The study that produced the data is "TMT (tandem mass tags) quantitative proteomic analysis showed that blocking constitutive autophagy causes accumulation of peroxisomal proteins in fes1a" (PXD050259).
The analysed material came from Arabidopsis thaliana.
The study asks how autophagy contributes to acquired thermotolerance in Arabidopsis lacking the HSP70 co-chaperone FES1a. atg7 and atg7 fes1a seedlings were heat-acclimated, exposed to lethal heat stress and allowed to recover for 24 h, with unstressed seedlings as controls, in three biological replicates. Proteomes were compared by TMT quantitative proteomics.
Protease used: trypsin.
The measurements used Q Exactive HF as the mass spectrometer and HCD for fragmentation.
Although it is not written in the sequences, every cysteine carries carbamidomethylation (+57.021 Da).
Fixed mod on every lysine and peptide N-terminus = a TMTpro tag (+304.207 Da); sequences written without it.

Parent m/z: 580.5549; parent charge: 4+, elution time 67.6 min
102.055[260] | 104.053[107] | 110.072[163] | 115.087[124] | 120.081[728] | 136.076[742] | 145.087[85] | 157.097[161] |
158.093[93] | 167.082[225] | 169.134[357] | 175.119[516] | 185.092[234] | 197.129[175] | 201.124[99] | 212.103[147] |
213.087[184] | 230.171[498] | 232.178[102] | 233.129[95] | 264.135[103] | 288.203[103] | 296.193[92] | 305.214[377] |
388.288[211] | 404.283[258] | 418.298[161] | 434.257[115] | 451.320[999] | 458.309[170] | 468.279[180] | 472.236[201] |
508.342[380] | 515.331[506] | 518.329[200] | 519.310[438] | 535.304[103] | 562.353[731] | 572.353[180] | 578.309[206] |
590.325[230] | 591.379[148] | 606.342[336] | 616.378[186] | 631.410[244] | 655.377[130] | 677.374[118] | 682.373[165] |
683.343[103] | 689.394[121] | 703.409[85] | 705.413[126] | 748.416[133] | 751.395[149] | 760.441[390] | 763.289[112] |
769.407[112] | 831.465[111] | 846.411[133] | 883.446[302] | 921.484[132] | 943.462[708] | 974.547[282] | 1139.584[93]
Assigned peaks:
102.055	E immonium
110.072	H immonium
136.076	Y immonium
158.093	y1-NH3+
175.119	y1+
305.214	intact tag
404.283	b1+
472.236	y7++
519.310	b2+
682.373	b3+
683.343	y5+
751.395	b4-H2O+
769.407	b4+
846.411	y6+
883.446	b5+
943.462	y7+
1139.584	y9+
Assignment: VDYSNLPSPVPYEELHR [99%]
Formula: C99[13C]7H160N24[15N]2O32
Bond coverage: 10 of 16
Neutral mass: 2318.190 Da
Order not shown by the fragments: L6-S8, P9-V10, E13-H16